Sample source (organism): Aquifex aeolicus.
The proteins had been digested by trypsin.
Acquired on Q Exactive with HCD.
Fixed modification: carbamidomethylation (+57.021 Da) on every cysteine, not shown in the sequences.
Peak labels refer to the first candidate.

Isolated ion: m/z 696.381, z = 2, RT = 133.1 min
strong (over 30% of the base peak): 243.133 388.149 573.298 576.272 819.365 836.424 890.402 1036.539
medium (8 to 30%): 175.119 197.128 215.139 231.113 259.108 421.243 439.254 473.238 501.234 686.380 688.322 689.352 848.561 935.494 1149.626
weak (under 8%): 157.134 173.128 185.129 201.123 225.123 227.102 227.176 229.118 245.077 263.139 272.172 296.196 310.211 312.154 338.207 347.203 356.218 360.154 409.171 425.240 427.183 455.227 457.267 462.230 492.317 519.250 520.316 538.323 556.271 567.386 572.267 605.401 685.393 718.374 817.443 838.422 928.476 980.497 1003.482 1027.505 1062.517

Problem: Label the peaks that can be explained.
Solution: 175.119: y(1) +R, 462.230: y(4) +ATD, 519.250: y(5) +G, 576.272: y(6) +G, 689.352: y(7) +L, 836.424: y(8) +F, 935.494: y(9) +V, 1036.539: y(10) +T, 1149.626: y(11) +L, 243.133: b(2) +EL, 356.218: b(3) +L, 457.267: b(4) +T, 225.123: b(2)-H2O, 338.207: b(3)-H2O, 439.254: b(4)-H2O, 538.323: b(5)-H2O, 685.393: b(6)-H2O, 215.139: a(2), 173.128: int. TV-CO, 201.123: int. TV, 227.176: int. LL

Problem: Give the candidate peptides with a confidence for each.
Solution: ELLTVFLGGATDR, probability 0.99

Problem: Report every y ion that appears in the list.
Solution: y1, y4, y5, y6, y7, y8, y9, y10 and y11.

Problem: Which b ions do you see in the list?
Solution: b2, b3 and b4.

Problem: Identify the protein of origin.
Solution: Coproporphyrinogen III oxidase (hemG, O67814), residues 327 to 339.